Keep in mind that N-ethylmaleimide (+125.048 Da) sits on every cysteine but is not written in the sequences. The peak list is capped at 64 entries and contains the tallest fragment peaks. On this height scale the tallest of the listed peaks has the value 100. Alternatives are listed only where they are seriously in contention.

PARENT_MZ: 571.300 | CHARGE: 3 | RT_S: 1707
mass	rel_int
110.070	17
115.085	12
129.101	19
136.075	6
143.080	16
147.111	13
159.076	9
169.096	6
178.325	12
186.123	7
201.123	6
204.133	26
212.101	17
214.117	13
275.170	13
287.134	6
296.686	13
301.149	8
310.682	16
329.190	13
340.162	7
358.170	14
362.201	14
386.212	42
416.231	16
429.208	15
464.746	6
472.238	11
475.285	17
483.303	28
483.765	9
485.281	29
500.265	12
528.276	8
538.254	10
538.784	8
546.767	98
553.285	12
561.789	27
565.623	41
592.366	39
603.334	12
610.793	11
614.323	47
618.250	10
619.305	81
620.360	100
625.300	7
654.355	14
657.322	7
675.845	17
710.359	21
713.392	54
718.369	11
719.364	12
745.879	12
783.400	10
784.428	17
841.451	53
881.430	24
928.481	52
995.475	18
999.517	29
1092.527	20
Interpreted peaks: 110.070 -> imm H; 129.101 -> y1-H2O; 136.075 -> imm Y; 147.111 -> y1; 159.076 -> int(SA); 186.123 -> y2-H2O; 201.123 -> int(IS); 204.133 -> y2; 212.101 -> int(PN); 275.170 -> y3; 310.682 -> b5++; 362.201 -> y4; 416.231 -> b7++; 475.285 -> y5; 483.303 -> b4; 538.254 -> y10-NH3++; 546.767 -> y10++; 561.789 -> b9++; 565.623 -> precursor-NH3+++; 592.366 -> a5; 603.334 -> b5-NH3; 610.793 -> b10-NH3++; 618.250 -> int(PNYQD); 619.305 -> b10++; 620.360 -> b5; 675.845 -> b11++; 710.359 -> b12-H2O++; 718.369 -> y7; 719.364 -> b12++; 745.879 -> b13-H2O++; 881.430 -> y8; 995.475 -> y9; 1092.527 -> y10
Suggested sequence: RVINHPNYQDISAGK
Probability: 0.99
Mods: none; Molecular formula: C74H118N24O23; Calculated monoisotopic mass: 1710.8802 Da; Intensity explained: 58%; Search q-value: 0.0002

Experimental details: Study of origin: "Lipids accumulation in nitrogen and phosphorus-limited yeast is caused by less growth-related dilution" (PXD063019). Species in the dataset: Yarrowia lipolytica and Rhodotorula toruloides. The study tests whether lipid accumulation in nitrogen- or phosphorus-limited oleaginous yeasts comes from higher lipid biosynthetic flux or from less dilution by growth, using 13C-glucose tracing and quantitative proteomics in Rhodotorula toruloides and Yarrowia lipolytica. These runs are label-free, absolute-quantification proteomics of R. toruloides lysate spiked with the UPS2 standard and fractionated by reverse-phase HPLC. Sample conditions: strain: IFO0880; material: cells; method: label-free data-dependent acquisition, Orbitrap Fusion Lumos. Cleavage enzyme: trypsin. Fragmentation by HCD.